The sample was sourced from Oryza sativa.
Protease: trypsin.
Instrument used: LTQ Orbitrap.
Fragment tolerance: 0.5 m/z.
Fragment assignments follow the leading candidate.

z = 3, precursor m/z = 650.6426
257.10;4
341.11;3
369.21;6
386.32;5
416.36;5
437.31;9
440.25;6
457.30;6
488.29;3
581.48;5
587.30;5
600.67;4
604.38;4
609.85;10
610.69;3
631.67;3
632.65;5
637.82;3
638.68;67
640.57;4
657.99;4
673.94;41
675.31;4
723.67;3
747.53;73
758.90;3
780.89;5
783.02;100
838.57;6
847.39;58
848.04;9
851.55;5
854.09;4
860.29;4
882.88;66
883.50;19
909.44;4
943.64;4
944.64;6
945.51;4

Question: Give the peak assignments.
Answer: y4 (416.36), y10^2+ (581.48), y11^2+ (609.85), y13^2+ (673.94), y14^2+ (747.53), y15^2+ (783.02), y16^2+ (847.39), y17^2+ (882.88), b3 (257.10), b5 (457.30), b6 (604.38), b4-NH3 (369.21), b5-NH3 (440.25), b6-NH3 (587.30), y12^2+ or b12^2+ (638.68)

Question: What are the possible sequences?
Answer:
* ANAEAFAGGWYHSGDLGVK - 99%

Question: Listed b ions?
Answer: b3, b5 and b6.

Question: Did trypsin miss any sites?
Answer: No missed cleavages.

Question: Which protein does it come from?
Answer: 4-coumarate--CoA ligase (OsJ_10548, B9F7X4), residues 514 to 532; the same sequence is also encoded elsewhere (other genes: 1).

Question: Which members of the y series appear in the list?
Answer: y4, y10, y11, y13, y14, y15, y16 and y17.